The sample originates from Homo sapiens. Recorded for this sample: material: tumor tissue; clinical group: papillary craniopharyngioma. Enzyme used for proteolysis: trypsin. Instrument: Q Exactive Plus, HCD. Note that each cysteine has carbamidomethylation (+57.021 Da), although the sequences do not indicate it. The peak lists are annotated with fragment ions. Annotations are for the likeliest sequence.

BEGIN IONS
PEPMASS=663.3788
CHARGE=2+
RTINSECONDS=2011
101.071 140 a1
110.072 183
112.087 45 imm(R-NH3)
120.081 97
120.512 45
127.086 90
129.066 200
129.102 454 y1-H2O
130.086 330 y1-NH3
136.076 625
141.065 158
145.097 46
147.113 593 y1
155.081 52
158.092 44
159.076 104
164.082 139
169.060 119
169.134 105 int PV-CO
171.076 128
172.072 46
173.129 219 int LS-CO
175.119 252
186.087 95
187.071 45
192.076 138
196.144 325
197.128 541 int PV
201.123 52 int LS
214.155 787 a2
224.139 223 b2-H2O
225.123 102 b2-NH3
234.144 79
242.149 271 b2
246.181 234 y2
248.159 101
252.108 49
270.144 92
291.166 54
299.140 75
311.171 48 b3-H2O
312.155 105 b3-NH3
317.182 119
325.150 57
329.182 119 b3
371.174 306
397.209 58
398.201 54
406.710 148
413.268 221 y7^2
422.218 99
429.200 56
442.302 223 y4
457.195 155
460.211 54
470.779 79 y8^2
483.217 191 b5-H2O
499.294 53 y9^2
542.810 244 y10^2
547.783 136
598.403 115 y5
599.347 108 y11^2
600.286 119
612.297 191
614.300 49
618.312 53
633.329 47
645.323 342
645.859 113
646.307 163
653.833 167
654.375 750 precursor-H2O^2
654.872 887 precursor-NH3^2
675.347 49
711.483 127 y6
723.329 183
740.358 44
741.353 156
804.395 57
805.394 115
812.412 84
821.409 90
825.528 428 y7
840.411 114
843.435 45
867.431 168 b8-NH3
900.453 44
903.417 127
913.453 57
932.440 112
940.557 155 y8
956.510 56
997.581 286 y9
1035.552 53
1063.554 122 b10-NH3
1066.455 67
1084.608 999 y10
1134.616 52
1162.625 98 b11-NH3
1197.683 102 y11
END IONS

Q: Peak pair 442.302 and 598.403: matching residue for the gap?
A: A residue mass of 156.101, that of arginine (R), matches the observed gap of 156.101.

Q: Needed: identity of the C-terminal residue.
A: K, that is, lysine.

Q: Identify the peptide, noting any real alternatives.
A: QLSGN(+0.98)NIRPVVK
Est. probability: 0.99

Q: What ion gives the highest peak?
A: m/z 1084.608, ion y10, the last 10 residues (SGNNIRPVVK), charge 1+.

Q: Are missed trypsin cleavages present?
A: None.

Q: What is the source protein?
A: Myoferlin (MYOF, Q9NZM1), residues 210 to 221.